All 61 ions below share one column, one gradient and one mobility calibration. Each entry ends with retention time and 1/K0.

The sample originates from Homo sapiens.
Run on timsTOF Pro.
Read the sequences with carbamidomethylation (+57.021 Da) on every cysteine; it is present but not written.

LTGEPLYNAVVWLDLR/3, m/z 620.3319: 100.7 min, 1/K0 0.880
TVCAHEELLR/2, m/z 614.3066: 28.4 min, 1/K0 0.966
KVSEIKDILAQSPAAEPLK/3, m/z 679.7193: 56.9 min, 1/K0 0.904
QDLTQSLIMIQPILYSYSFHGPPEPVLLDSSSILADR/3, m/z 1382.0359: 109.1 min, 1/K0 1.292
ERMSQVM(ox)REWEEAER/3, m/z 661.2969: 40.1 min, 1/K0 0.930
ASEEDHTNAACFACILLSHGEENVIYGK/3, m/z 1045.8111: 77.6 min, 1/K0 1.203
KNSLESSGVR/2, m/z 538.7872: 8.4 min, 1/K0 0.859
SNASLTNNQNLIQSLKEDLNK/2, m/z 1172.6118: 68.8 min, 1/K0 1.282
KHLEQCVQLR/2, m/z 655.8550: 34.5 min, 1/K0 0.990
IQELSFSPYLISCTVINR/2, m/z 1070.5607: 90.5 min, 1/K0 1.232
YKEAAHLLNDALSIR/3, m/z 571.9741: 54.0 min, 1/K0 0.859
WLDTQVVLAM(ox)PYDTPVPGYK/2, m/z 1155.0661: 82.8 min, 1/K0 1.274
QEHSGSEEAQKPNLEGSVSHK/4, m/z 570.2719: 19.4 min, 1/K0 0.848
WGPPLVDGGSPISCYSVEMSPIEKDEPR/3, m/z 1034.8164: 81.7 min, 1/K0 1.054
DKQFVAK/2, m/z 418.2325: 3.5 min, 1/K0 0.774
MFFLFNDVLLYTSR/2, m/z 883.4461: 106.5 min, 1/K0 1.134
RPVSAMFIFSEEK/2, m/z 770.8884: 59.3 min, 1/K0 1.050
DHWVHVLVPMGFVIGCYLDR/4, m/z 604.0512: 98.4 min, 1/K0 0.837
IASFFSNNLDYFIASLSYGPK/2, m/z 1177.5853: 108.1 min, 1/K0 1.268
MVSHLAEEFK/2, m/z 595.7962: 35.8 min, 1/K0 0.945
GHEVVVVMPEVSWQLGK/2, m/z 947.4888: 74.0 min, 1/K0 1.171
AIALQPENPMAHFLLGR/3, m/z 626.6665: 81.9 min, 1/K0 0.884
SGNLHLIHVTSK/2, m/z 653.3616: 26.6 min, 1/K0 0.982
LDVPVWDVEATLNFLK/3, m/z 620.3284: 107.0 min, 1/K0 0.935
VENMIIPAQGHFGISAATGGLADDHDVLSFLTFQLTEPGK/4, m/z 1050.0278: 103.9 min, 1/K0 1.257
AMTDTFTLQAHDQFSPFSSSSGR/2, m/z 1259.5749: 68.9 min, 1/K0 1.338
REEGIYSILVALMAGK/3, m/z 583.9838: 103.5 min, 1/K0 0.897
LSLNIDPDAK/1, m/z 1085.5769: 51.6 min, 1/K0 0.789
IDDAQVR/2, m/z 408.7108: 21.8 min, 1/K0 0.773
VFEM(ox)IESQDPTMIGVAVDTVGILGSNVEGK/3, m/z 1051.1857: 104.6 min, 1/K0 1.269
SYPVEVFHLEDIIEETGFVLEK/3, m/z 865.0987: 106.3 min, 1/K0 0.995
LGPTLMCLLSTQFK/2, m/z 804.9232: 93.8 min, 1/K0 1.084
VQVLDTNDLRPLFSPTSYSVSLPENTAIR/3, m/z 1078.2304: 92.5 min, 1/K0 1.093
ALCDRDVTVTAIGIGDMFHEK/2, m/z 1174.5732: 70.6 min, 1/K0 1.296
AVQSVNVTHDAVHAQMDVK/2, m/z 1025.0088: 37.0 min, 1/K0 1.320
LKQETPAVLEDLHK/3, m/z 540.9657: 40.8 min, 1/K0 0.858
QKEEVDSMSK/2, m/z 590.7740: 7.6 min, 1/K0 0.890
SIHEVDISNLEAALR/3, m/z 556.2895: 69.5 min, 1/K0 0.815
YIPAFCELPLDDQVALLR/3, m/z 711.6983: 97.8 min, 1/K0 0.967
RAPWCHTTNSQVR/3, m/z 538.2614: 18.6 min, 1/K0 0.848
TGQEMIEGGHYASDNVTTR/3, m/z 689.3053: 36.2 min, 1/K0 0.877
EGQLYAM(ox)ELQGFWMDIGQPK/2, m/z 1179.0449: 96.2 min, 1/K0 1.294
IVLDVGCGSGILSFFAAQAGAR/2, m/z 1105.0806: 103.5 min, 1/K0 1.256
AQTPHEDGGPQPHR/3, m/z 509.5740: 12.8 min, 1/K0 0.795
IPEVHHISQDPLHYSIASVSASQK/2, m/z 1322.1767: 51.8 min, 1/K0 1.334
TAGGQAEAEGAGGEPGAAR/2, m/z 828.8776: 21.8 min, 1/K0 1.027
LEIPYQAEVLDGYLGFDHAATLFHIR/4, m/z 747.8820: 102.2 min, 1/K0 0.988
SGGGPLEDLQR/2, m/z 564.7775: 40.8 min, 1/K0 0.877
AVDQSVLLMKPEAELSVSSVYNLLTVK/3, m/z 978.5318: 102.0 min, 1/K0 1.214
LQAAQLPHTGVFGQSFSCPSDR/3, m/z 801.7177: 60.2 min, 1/K0 0.941
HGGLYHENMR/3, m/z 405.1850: 13.1 min, 1/K0 0.786
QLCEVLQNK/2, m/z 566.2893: 34.4 min, 1/K0 0.902
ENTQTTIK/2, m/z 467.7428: 4.8 min, 1/K0 0.824
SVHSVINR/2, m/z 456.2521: 12.9 min, 1/K0 0.821
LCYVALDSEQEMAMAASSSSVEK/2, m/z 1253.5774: 73.5 min, 1/K0 1.334
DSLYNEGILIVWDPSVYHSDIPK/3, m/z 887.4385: 96.0 min, 1/K0 0.982
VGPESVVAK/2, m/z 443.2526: 27.9 min, 1/K0 0.788
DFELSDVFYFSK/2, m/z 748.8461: 96.5 min, 1/K0 1.017
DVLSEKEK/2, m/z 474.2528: 14.8 min, 1/K0 0.836
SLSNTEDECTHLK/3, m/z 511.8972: 24.5 min, 1/K0 0.783
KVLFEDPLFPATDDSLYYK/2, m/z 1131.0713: 84.7 min, 1/K0 1.295